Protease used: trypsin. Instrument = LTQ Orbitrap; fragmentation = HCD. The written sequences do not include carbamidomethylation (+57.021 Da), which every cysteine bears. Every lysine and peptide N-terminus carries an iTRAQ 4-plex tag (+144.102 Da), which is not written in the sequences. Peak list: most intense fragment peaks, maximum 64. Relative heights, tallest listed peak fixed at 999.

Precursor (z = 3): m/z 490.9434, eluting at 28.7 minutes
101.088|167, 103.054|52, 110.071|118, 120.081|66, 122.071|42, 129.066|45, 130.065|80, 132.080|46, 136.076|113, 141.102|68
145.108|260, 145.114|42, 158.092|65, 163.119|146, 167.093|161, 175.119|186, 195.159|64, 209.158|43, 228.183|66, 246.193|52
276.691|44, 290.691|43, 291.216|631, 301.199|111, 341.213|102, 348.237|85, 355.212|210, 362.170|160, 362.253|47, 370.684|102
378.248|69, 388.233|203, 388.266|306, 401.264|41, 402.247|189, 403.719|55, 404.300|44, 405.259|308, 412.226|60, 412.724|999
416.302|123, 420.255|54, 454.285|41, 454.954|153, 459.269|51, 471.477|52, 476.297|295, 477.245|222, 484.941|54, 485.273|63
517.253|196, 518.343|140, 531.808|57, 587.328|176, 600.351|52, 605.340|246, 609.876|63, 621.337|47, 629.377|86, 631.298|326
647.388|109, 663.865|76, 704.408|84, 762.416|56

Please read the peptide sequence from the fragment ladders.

Taking the precursor at m/z 490.9434 with its charge of 3+, we get a neutral mass of 1469.808 Da.

y series, C-terminal residue first, counted from water plus a proton (19.018):
y1 291.216: +272.198 = K(+144.10)
y2 405.259: +114.043 = N
y3 518.343: +113.084 = L/I
y4 647.388: +129.045 = E
y5 762.416: +115.028 = D
The last y ion falls 708.40 short of MH+, which corresponds to a stretch that the mass alone does not identify

What the steps support is (708.40 Da)DELNK; they leave the rest open. L is written for L/I.

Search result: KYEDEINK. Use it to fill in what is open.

- [iTRAQ4plex]-K[iTRAQ4plex]YE: calculated 708.405, observed 708.40
Peptide mass: 1469.809 Da (calculated).

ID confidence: 99%
Peak identities: 412.724: b4(2+), 291.216: y1, 405.259: y2, 145.108: cleaved tag, 477.245: b5(2+), 355.212: b3(2+), 388.233: y2-NH3, 518.343: y3, 136.076: imm Y, 647.388: y4, 629.377: y4-H2O, 485.273: precursor-NH3(3+), 762.416: y5, 403.719: b4-H2O(2+), 484.941: precursor-H2O(3+), 290.691: b2(2+), 209.158: b1(2+)